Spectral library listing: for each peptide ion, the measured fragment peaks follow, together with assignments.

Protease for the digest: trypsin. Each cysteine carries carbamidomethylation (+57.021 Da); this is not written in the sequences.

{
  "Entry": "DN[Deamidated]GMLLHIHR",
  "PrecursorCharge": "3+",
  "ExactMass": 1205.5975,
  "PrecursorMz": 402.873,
  "peaks": [[104.053, 23, "immonium M"], [110.071, 30, "immonium H"], [113.071, 15], [143.045, 5], [145.060, 6, "int N[Deamidated]G-CO"], [150.018, 5], [158.092, 2, "y1-NH3"], [161.074, 12, "int GM-CO"], [166.061, 5], [167.045, 5], [168.029, 7], [171.040, 9], [172.115, 2], [173.055, 5, "int N[Deamidated]G"], [173.092, 2], [175.119, 62, "y1"], [185.055, 27], [189.069, 14, "int GM"], [196.023, 4], [199.180, 13], [210.087, 6], [213.050, 8, "b2-H2O"], [215.652, 10], [217.136, 16, "int ML-CO"], [223.155, 9, "int LH-CO"], [225.050, 6], [231.060, 10, "b2"], [234.123, 5], [242.077, 6], [245.131, 8, "int ML"], [251.150, 25, "int LH"], [257.131, 4], [265.092, 9], [266.076, 5], [270.071, 2, "b3-H2O"], [281.663, 95, "y4++"], [294.166, 5, "y2-H2O"], [295.150, 9, "y2-NH3"], [302.152, 16, "int GML"], [304.096, 13, "int N[Deamidated]GM"], [307.103, 6], [308.087, 5], [312.177, 48, "y2"], [325.113, 11], [338.205, 62, "y5++"], [364.233, 16, "int LLH"], [370.196, 7], [377.228, 5], [389.184, 4], [394.747, 49, "y6++"], [408.236, 2, "y3-NH3"], [417.179, 4, "int N[Deamidated]GML"], [425.261, 73, "y3"], [460.267, 22, "y7++"], [488.778, 44, "y8++"], [537.783, 4, "y9-NH3++"], [545.292, 6, "y4-NH3"], [546.291, 12, "y9++"], [552.294, 6], [562.319, 100, "y4"], [665.379, 5], [675.403, 59, "y5"], [788.487, 27, "y6"], [802.437, 2]]
}
Assignment confidence: 0.99